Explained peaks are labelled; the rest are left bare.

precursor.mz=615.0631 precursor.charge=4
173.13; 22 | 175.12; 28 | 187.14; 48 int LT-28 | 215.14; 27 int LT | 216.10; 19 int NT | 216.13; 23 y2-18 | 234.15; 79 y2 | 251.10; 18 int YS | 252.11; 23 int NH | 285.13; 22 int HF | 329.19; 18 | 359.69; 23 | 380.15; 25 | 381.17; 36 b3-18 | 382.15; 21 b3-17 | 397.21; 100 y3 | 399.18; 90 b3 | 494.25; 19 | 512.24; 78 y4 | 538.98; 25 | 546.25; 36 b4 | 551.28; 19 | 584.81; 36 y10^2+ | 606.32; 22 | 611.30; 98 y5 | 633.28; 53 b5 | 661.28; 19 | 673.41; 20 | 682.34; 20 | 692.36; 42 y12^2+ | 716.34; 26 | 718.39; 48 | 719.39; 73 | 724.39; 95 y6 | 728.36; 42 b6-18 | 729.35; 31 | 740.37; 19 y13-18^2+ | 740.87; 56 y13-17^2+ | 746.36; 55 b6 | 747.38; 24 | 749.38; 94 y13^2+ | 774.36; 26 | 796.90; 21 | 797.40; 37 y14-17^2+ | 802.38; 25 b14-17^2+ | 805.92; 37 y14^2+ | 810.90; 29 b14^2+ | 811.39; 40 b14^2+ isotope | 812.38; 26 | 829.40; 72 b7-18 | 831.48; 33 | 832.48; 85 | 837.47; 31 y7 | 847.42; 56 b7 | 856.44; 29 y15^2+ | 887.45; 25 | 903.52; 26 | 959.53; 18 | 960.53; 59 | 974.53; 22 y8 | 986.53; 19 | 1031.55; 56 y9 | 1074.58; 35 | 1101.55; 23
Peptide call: FNHFSLTLNTNHGHILVDYSK
Certainty: secure
Monoisotopic mass: 2456.2237 Da; Precursor error: -0.2 ppm; Explained intensity: 66%; Backbone bonds with an ion: 16 of 20; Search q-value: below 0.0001; Organism: Homo sapiens; Order not shown by the fragments: F1-H3, T10-N11, S20-K21

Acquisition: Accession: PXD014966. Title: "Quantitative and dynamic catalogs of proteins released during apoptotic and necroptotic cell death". The sample derives from Homo sapiens. Sample conditions: time: 3 h; method: label-free. Enzymatic digestion was performed using trypsin. Tandem mass spectra were obtained by HCD.